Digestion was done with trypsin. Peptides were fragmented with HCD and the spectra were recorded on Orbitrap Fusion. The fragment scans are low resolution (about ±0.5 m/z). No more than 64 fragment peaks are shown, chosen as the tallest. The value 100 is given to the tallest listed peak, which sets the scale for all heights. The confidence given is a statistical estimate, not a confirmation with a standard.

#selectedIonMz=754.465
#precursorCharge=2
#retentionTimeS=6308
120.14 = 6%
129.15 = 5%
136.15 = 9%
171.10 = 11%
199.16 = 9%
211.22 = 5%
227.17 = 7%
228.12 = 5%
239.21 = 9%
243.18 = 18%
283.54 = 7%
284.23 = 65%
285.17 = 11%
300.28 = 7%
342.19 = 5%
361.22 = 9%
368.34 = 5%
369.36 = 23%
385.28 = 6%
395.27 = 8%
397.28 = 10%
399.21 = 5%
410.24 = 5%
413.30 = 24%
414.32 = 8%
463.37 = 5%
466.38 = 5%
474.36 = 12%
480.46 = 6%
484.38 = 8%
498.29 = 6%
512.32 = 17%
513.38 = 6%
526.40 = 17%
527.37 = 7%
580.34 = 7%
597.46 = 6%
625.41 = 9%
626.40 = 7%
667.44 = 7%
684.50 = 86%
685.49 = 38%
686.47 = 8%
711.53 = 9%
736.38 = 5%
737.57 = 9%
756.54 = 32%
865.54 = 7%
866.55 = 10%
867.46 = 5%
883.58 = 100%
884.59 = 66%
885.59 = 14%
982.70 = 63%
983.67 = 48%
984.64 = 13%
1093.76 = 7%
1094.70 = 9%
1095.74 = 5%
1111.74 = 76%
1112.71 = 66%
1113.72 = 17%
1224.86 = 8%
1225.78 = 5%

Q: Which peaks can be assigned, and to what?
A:
  361.22 y3 +SRV
  474.36 y4 +L
  684.50 y6 +PI
  883.58 y8 +QA
  982.70 y9 +V
  1111.74 y10 +E
  1224.86 y11 +I
  171.10 b2 +LG
  284.23 b3 +L
  397.28 b4 +I
  526.40 b5 +E
  625.41 b6 +V
  667.44 y6-17
  737.57 y7-18
  865.54 y8-18
  866.55 y8-17
  1093.76 y10-18
  1094.70 y10-17
  736.38 b7-17
  369.36 a4
  498.29 a5
  597.46 a6
  527.37 b5 iso1
  685.49 y6 iso1
  867.46 y8-17 iso1
  884.59 y8 iso1
  983.67 y9 iso1
  1095.74 y10-17 iso1
  1112.71 y10 iso1
  1225.78 y11 iso1

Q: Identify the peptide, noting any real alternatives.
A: LGLIEVQAPILSRV
Assignment confidence: near certain

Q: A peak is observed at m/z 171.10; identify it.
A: m/z 171.10 is b2: the first 2 residues (LG), charge 1+.

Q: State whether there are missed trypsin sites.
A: The peptide has 1, after R13.